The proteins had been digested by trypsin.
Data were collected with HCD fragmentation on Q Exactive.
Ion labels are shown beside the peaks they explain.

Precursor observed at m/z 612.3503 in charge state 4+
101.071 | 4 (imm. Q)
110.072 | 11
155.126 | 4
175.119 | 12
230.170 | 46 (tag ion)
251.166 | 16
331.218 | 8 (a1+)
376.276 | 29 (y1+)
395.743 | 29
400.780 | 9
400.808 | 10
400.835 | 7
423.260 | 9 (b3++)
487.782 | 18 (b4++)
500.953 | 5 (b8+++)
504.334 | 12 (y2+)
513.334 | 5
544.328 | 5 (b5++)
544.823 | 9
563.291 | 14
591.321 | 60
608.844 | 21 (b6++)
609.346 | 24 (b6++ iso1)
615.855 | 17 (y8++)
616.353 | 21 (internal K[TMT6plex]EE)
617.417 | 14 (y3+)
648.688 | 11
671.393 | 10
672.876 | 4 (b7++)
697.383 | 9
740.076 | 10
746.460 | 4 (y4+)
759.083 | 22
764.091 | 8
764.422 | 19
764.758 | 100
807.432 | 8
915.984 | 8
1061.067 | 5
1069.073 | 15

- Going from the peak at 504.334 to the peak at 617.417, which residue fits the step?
  Subtraction gives 113.083, which matches the residue mass of leucine or isoleucine (L/I) (113.084).

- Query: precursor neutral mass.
  2445.372 Da = 4 × (m/z − 1.00728).

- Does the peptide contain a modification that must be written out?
  Reportable modification: yes; a TMT 6/10/11-plex tag on the N-terminus, a TMT 6/10/11-plex tag on K2 and a TMT 6/10/11-plex tag on K14.

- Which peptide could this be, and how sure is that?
  1. [TMT6plex]-EK[TMT6plex]EELEQREAELQK[TMT6plex] [99%]

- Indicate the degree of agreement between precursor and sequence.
  The calculated m/z is 612.3494, so the error is +1.5 ppm.

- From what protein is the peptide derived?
  Eukaryotic translation initiation factor 3 subunit A (Eif3a, Q1JU68), residues 590 to 603.

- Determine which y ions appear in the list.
  y1, y2, y3, y4 and y8.